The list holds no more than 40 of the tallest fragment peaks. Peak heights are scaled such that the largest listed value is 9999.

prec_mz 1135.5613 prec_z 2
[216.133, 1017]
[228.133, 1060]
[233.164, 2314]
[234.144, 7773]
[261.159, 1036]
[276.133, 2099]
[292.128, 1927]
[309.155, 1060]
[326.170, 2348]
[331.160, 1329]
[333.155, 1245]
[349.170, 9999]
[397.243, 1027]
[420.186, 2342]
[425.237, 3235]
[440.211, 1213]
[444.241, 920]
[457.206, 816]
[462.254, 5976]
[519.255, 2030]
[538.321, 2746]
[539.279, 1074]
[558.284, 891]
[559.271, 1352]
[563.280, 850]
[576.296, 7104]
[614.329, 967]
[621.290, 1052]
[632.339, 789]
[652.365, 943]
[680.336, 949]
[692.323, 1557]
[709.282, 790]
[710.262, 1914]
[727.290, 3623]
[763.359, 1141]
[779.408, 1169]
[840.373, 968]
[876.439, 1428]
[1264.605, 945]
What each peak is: y2 +SK at 234.144, y3 +D at 349.170, y4 +L at 462.254, y5 +N at 576.296, y6 +C(triox) at 727.290, y7 +I at 840.373, y11 at 1264.605, b2 +FI at 261.159, b6 at 680.336, b7 +V at 779.408, y2-H2O at 216.133, y3-H2O at 331.160, y4-H2O at 444.241, y5-H2O at 558.284, y5-NH3 at 559.271, y6-H2O at 709.282, y6-NH3 at 710.262, a2 at 233.164, QV internal at 228.133, FQ internal at 276.133, SGF internal at 292.128, PDL internal at 326.170, GFQ internal at 333.155, SGFQ internal at 420.186, PDLV internal at 425.237, LNPD internal at 440.211, PDLVI internal at 538.321
Top candidate: FISGFQVLNPDLVIC(triox)NLDSK, probable, 90%
Modified residues: trioxidation on C15
Elemental formula: C101H160N24O33S
Monoisotopic mass: 2269.1300 Da
Bond coverage: 10 of 19
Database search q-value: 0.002
Taxon: Flavobacterium johnsoniae
Observed mass: 2269.108 Da
Residues whose order the peaks leave open: F1-I2, S3-Q6, L8-N9, P10-V13, S19-K20

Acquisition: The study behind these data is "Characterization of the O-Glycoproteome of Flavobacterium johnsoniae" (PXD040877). The sample derives from Flavobacterium johnsoniae UW101. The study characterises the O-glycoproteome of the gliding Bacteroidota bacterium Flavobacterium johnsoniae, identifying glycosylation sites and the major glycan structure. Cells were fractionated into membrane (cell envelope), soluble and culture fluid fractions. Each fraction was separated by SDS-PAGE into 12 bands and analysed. Enzyme: trypsin. Instrument: Orbitrap Fusion Lumos.